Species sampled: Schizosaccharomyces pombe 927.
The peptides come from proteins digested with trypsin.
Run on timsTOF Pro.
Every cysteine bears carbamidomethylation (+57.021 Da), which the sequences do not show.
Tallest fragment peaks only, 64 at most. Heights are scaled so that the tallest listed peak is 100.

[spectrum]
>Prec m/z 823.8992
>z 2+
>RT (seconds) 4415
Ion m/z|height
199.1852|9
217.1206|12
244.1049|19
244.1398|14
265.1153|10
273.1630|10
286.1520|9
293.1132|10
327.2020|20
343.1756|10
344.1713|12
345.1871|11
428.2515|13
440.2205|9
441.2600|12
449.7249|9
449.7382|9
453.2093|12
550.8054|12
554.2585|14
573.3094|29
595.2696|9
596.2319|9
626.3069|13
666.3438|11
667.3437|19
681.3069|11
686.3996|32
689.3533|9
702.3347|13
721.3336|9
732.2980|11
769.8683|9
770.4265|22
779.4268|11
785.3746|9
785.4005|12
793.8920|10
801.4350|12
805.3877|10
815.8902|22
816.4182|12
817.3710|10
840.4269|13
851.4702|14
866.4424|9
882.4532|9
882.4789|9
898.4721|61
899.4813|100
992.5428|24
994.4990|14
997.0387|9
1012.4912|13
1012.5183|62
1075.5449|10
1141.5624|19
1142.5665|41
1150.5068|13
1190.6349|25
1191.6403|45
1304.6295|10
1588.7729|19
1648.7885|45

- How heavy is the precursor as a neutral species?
  1645.784 Da, calculated as (m/z − 1.00728) × 2.

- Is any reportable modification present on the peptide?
  No.

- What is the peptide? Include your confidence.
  {"GWVYENPDLNNLGR": "99%"}

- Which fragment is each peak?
  y5 = 573.3094; y6 = 686.3996; y7 = 801.4350; y8 = 898.4721; y8(2+) = 449.7382; y9 = 1012.5183; y10 = 1141.5624; y11 = 1304.6295; b2 = 244.1049; b3 = 343.1756; y4-H2O = 441.2600; y9-H2O = 994.4990; b6-NH3 = 732.2980; int(PDLNN) = 554.2585; int(PDLNNL) = 667.3437
Probable co-eluting peptide: IVNEPTAAAIAYGLDK (2+, m/z 823.45): b3 = 327.2020; y6 = 666.3438; y7 = 779.4268; y10 = 992.5428; y12 = 1190.6349